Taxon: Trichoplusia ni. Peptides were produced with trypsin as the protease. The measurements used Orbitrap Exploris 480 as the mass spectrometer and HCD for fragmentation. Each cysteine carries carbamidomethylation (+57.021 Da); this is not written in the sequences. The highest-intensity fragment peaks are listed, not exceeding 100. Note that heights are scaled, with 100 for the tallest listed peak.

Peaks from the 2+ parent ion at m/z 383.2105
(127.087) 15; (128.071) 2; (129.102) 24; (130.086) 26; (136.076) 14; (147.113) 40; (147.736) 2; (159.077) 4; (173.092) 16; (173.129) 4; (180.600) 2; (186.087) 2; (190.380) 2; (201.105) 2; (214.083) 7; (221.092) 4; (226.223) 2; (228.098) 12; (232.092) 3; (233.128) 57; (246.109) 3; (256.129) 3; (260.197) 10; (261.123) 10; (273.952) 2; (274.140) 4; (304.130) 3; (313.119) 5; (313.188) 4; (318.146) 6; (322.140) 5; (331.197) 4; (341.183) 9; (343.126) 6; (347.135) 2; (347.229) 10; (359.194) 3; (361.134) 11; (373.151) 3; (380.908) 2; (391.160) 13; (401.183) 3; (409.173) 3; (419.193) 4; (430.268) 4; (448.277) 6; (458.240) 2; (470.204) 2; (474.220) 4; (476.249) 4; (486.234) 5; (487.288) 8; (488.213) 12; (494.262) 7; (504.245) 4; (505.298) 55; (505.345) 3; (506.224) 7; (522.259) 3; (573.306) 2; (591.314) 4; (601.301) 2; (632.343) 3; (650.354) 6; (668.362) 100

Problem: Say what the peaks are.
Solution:
- 147.11: y1
- 260.20: y2
- 347.23: y3
- 448.28: y4
- 505.30: y5
- 668.36: y6
- 261.12: b2
- 318.15: b3
- 419.19: b4
- 506.22: b5
- 129.10: y1-H2O
- 130.09: y1-NH3
- 430.27: y4-H2O
- 487.29: y5-H2O
- 650.35: y6-H2O
- 401.18: b4-H2O
- 488.21: b5-H2O
- 601.30: b6-H2O
- 233.13: a2
- 159.08: int. GT
- 221.09: int. YG
- 228.10: int. GTS-H2O
- 246.11: int. GTS
- 304.13: int. YGT-H2O
- 322.14: int. YGT
- 359.19: int. GTSI
- 409.17: int. YGTS
- 136.08: Imm-Y

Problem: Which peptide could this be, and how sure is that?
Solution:
1. PYGTSIK 99%

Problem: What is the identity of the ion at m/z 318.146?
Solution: Peak at m/z 318.146, assigned b3: the first 3 residues (PYG), charge 1+.

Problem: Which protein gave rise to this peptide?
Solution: Digestive cysteine proteinase 2 (LOC113494464, A0A7E5VJZ2), residues 78 to 84.